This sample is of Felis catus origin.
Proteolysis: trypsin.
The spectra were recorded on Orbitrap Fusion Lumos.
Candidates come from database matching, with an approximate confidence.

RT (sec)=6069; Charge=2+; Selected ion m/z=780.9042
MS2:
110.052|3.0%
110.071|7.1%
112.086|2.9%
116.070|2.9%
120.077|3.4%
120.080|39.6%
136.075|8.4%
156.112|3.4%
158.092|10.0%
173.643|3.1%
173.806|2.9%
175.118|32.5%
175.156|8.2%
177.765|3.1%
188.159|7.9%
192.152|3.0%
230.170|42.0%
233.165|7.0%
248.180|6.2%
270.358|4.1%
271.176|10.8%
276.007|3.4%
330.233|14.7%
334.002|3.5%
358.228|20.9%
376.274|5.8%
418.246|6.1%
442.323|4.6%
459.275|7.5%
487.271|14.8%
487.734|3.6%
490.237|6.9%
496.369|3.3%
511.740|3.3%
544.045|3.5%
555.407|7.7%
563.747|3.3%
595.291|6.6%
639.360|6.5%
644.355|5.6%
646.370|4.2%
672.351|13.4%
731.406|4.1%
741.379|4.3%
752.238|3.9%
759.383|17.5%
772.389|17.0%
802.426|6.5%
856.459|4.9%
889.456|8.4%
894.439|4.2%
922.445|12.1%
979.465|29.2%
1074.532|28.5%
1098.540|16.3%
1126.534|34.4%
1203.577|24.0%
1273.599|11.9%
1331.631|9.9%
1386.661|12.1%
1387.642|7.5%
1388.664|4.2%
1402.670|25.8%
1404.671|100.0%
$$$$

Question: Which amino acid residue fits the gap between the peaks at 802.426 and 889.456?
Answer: Measured gap 87.030 versus residue mass 87.032: a match to serine (S).

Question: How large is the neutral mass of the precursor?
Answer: M = (m/z − 1.00728) × 2 = 1559.794 Da.

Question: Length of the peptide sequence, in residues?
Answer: The peptide has 11 residues.

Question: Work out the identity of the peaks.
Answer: {"y1 +R": 175.118, "y5": 639.360, "y6 +Y": 802.426, "y7 +S": 889.456, "y9 +GQ": 1074.532, "y10 +E": 1203.577, "b1 +[+229.1629]-Q": 358.228, "b2 +E": 487.271, "b4 +GQ": 672.351, "b5 +S": 759.383, "b6 +Y": 922.445, "b7 +G": 979.465, "b8 +F": 1126.534, "b9 +F": 1273.599, "y1-NH3": 158.092, "y2-NH3": 271.176, "y3-NH3": 418.246, "b5-H2O": 741.379, "a1": 330.233, "a2": 459.275, "a4": 644.355, "a8": 1098.540, "precursor-NH3²⁺": 772.389, "R-NH3 immonium": 112.086, "F immonium": 120.080, "Y immonium": 136.075, "intact tag": 230.170}

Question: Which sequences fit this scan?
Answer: [+229.1629]-QEGQSYGFFLR (0.99)

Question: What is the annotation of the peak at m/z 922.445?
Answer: The annotation at m/z 922.445 is b6, which stands for the first 6 residues (QEGQSY), charge 1+.

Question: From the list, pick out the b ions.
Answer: b1, b2, b4, b5, b6, b7, b8 and b9.

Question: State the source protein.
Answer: PDZ domain-containing protein (PDZK1, A0ABI7ZKX1), residues 90 to 100.